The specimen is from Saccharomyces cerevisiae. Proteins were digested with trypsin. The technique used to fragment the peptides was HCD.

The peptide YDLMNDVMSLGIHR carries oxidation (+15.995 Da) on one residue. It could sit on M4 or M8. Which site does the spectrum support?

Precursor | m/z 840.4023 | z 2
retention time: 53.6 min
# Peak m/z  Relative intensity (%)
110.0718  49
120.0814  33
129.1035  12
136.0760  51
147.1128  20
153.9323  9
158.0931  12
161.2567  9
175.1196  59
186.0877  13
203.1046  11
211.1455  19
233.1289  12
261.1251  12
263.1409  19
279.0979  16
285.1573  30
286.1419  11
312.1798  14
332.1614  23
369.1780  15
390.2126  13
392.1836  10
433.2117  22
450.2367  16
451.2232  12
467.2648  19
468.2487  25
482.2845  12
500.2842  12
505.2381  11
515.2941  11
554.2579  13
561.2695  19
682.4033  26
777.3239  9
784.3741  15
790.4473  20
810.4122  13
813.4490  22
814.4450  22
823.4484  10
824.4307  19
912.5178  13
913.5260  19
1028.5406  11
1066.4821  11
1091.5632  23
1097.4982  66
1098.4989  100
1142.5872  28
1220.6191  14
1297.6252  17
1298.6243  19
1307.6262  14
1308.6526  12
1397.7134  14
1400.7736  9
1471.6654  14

M4 bears the modification, and the peptide is YDLM[+15.9949]NDVMSLGIHR. M4, not M8, is consistent with y7 at 813.4490 and y8 at 912.5178.

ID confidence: high, 99%
Peaks accounted for: y1 +R (175.12), y2 +H (312.18), y4 +GI (482.28), y6 +SL (682.40), y7 +M (813.45), y8 +V (912.52), b2 +YD (279.10), b3 +L (392.18), y1-17 (158.09), H immonium (110.07), Y immonium (136.08), y7 iso1 (814.45)